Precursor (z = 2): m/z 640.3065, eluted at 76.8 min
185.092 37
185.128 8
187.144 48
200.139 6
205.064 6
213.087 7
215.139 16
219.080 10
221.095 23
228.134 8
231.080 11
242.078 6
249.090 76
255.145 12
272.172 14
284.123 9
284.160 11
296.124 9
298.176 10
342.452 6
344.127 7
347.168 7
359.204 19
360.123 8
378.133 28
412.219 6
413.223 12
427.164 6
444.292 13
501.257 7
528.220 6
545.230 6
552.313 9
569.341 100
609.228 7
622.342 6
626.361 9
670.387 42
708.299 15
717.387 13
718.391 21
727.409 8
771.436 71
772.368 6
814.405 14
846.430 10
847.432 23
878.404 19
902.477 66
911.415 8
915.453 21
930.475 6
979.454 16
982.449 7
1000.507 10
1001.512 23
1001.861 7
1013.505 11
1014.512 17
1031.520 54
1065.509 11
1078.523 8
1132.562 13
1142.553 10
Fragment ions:
272.172	y2 +PR
359.204	y3 +S
569.341	y5 +PL
670.387	y6 +T
771.436	y7 +T
902.477	y8 +M
1031.520	y9 +E
1132.562	y10 +T
249.090	b2 +M(ox)T
378.133	b3 +E
255.145	y2-NH3
552.313	y5-NH3
1013.505	y9-H2O
185.092	b2-CH4SO
231.080	b2-H2O
360.123	b3-H2O
221.095	a2
298.176	internal PLS
Best candidate: M(ox)TEMTTPLSPR - secure
Modified residues: oxidation on M1; Calculated mass: 1278.5948 Da; Share of listed intensity explained: 54%; Bond coverage: 8 of 10; Protein: Probable phosphoketolase (CT1524, Q8KCA0); Measured neutral mass: 1278.598 Da; Order taken from the database: P7-L8, P10-R11

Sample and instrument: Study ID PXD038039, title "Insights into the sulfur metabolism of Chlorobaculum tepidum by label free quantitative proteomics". Sample origin: Chlorobaculum tepidum TLS. Sample conditions: material: whole cell lysate; time: 20 hours post incubation. Proteins were cut into peptides with trypsin. The experiment used HCD for fragmentation.